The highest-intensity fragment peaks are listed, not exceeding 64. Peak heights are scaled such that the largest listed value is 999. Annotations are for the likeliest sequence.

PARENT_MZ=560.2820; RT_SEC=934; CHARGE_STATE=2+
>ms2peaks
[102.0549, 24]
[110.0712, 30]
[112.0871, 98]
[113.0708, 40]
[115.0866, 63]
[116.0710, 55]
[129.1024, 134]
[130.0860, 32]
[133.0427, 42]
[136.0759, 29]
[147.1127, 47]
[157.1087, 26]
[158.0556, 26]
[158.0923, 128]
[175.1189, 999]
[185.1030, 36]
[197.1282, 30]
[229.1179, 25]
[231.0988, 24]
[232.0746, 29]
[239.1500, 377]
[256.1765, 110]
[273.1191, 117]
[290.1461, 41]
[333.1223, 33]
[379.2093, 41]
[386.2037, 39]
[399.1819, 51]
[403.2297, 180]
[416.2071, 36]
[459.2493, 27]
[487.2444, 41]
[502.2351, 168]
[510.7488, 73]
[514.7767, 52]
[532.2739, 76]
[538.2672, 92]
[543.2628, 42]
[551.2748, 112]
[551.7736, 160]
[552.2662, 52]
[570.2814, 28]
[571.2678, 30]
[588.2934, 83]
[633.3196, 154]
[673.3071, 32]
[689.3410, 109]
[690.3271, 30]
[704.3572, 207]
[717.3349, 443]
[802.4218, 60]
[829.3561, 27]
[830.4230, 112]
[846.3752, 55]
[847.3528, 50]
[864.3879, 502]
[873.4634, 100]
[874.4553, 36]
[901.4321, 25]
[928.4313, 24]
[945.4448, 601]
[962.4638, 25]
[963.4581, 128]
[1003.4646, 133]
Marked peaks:
* 175.1189 = y(1)
* 290.1461 = y(2)
* 403.2297 = y(3)
* 532.2739 = y(4)
* 633.3196 = y(5)
* 704.3572 = y(6)
* 864.3879 = y(7)
* 510.7488 = y(8)++
* 256.1765 = b(2)
* 416.2071 = b(3)
* 487.2444 = b(4)
* 588.2934 = b(5)
* 717.3349 = b(6)
* 830.4230 = b(7)
* 945.4448 = b(8)
* 157.1087 = y(1)-H2O
* 158.0923 = y(1)-NH3
* 273.1191 = y(2)-NH3
* 386.2037 = y(3)-NH3
* 846.3752 = y(7)-H2O
* 1003.4646 = y(8)-NH3
* 502.2351 = y(8)-NH3++
* 239.1500 = b(2)-NH3
* 399.1819 = b(3)-NH3
* 570.2814 = b(5)-H2O
* 571.2678 = b(5)-NH3
* 459.2493 = a(4)
* 689.3410 = a(6)
* 802.4218 = a(7)
* 551.2748 = precursor-H2O++
* 551.7736 = precursor-NH3++
* 229.1179 = internal LD
* 231.0988 = internal TE
* 232.0746 = internal C(+57.02)A
* 333.1223 = internal C(+57.02)AT
* 102.0549 = Imm-E
* 112.0871 = Imm-R-NH3
* 133.0427 = Imm-C(cam)
Matches:
1. VRC(+57.02)ATELDR (very strong)
Calculated monoisotopic mass: 1118.5502 Da; Precursor mass error: -0.7 ppm; Explained intensity: 81%; Precursor neutral mass: 1118.549 Da

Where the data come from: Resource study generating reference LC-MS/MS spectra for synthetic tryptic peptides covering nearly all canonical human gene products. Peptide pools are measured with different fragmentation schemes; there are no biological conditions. Sample conditions: run type: standard. Dissociation method: HCD. The sample consists of synthetic peptides.